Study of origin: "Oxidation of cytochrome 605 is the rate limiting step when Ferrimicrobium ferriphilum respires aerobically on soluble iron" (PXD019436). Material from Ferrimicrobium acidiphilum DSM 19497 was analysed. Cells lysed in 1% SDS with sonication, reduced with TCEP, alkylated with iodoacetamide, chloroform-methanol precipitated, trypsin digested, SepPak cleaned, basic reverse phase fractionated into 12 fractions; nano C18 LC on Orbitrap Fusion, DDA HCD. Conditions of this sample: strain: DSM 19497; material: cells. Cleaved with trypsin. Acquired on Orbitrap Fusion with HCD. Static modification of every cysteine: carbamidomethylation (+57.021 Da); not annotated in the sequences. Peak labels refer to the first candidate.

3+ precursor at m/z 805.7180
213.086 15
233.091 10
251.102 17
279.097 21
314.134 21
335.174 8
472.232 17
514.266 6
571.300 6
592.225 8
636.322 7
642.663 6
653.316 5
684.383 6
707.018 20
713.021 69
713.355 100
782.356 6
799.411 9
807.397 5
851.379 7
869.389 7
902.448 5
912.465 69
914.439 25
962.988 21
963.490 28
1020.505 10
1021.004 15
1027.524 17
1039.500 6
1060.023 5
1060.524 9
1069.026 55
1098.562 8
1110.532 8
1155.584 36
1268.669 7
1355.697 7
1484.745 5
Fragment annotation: y3 +MGK = 335.174; y4 +H = 472.232; y5 +V = 571.300; y6 +L = 684.383; y7 +D = 799.411; y8 +D = 914.439; y9 +L = 1027.524; y9²⁺ = 514.266; y10 +A = 1098.562; y11 +G = 1155.584; y12 +L = 1268.669; y13 +S = 1355.697; y14 +E = 1484.745; y15²⁺ +E = 807.397; y17²⁺ +PL = 912.465; y18²⁺ +T = 962.988; y19²⁺ +D = 1020.505; y20²⁺ +P = 1069.026; y20³⁺ = 713.021; b2 +YD = 279.097; b5 +PDT = 592.225; y20-H2O²⁺ = 1060.023; y20-NH3²⁺ = 1060.524; a2 = 251.102; int(DP) = 213.086; int(PDT) = 314.134; int(PDTPLE) = 653.316; y20³⁺ iso1 = 713.355; y18²⁺ iso1 = 963.490; y19²⁺ iso1 = 1021.004
What it could be: {"YDPDTPLEESLGALDDLVHMGK": "confident"}
Explained intensity: 88%
Protein: L-glyceraldehyde 3-phosphate reductase (gpr3, A0A0D8FSN1)
Protein's organism: Ferrimicrobium acidiphilum
Order taken from the database: Y1-D2, P6-L7, M20-K22